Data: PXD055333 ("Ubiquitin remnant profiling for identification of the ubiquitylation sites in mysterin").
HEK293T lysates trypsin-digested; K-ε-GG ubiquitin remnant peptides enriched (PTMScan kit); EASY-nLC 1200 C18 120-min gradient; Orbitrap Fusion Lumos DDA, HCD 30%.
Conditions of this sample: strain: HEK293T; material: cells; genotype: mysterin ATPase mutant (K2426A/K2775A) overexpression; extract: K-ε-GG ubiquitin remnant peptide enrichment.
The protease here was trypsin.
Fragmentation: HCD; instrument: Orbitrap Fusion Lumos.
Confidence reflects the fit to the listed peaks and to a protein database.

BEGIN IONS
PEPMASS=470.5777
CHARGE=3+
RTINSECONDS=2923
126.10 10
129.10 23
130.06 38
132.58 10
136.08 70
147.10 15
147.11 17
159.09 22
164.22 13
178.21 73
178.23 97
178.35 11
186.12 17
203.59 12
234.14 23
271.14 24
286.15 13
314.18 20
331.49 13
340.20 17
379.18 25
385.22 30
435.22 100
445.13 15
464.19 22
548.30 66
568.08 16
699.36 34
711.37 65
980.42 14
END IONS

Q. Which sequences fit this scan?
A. AK(gg)AWQYLSNSK (prob. 0.99)

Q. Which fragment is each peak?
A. 129.10 = y1-H2O, 136.08 = Y immonium, 147.11 = y1, 159.09 = W immonium, 234.14 = y2, 286.15 = b4^2, 314.18 = b2, 385.22 = b3, 435.22 = y4, 548.30 = y5, 699.36 = b5, 711.37 = y6

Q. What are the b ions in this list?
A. b2, b3, b4 and b5.